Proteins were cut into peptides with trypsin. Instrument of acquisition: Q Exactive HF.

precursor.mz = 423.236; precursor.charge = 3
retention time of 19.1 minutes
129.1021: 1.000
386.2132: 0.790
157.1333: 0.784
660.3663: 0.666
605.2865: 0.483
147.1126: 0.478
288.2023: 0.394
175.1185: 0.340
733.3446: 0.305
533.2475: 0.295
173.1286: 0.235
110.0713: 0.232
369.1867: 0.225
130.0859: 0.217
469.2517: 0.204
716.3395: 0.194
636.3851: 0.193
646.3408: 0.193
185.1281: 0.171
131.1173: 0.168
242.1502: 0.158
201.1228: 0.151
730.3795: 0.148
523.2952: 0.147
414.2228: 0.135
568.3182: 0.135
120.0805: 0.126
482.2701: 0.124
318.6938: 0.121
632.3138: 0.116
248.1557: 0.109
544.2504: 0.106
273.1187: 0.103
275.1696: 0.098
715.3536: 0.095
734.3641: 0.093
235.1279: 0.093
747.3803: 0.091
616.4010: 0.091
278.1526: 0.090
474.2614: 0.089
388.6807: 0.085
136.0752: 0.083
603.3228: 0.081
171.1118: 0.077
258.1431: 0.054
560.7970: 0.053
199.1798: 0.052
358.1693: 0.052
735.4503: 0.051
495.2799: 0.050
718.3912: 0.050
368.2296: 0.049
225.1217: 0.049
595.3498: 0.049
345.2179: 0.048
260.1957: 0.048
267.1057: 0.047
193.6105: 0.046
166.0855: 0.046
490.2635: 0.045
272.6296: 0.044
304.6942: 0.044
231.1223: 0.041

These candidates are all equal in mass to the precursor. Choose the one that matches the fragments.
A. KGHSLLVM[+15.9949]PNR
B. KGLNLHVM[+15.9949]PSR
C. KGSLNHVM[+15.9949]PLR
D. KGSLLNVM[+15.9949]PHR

Candidate A.

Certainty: 99%
Interpreted peaks:
mz,ion
175.1185,y1
386.2132,y3
193.6105,y3++
533.2475,y4
632.3138,y5
523.2952,b5
636.3851,b6
318.6938,b6++
735.4503,b7
368.2296,b7++
369.1867,y3-NH3
469.2517,y4-CH4SO
568.3182,y5-CH4SO
110.0713,H immonium